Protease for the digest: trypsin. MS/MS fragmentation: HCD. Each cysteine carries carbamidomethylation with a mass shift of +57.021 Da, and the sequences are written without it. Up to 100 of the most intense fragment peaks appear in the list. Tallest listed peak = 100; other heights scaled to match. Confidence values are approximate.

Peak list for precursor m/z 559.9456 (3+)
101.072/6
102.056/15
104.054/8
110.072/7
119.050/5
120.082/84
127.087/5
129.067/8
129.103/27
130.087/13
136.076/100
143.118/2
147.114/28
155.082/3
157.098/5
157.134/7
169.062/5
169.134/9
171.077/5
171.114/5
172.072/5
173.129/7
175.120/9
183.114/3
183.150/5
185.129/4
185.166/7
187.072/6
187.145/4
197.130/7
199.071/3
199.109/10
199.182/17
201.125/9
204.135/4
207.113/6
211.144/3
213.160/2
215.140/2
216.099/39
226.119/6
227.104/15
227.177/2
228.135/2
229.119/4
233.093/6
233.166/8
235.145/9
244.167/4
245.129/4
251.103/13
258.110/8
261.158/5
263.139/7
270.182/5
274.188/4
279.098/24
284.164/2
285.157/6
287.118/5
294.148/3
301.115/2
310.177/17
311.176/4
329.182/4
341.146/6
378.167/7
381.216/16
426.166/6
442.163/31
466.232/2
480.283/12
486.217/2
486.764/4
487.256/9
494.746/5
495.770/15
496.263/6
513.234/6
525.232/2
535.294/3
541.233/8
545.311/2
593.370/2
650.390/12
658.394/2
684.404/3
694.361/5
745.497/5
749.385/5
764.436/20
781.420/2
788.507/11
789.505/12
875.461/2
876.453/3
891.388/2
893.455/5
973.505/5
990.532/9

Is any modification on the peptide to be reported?
No, none.

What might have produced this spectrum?
YDYVFPENGLVAYK
Reliability: very strong
Other possibilities: none found

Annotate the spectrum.
147.114 (y1) | 310.177 (y2) | 381.216 (y3) | 480.283 (y4) | 593.370 (y5) | 650.390 (y6) | 764.436 (y7) | 990.532 (y9) | 495.770 (y9(2+)) | 279.098 (b2) | 442.163 (b3) | 541.233 (b4) | 129.103 (y1-H2O) | 130.087 (y1-NH3) | 875.461 (y8-H2O) | 876.453 (y8-NH3) | 973.505 (y9-NH3) | 486.764 (y9-H2O(2+)) | 487.256 (y9-NH3(2+)) | 251.103 (a2) | 513.234 (a4) | 143.118 (int(GL-CO)) | 171.114 (int(GL)) | 172.072 (int(NG)) | 185.166 (int(LV-CO)) | 199.109 (int(PE-CO)) | 213.160 (int(LV)) | 227.104 (int(PE)) | 235.145 (int(YV-CO)) | 245.129 (int(FP)) | 263.139 (int(YV)) | 270.182 (int(GLV)) | 285.157 (int(NGL)) | 301.115 (int(ENG)) | 341.146 (int(PEN)) | 378.167 (int(DYV)) | 102.056 (imm E) | 120.082 (imm F) | 136.076 (imm Y)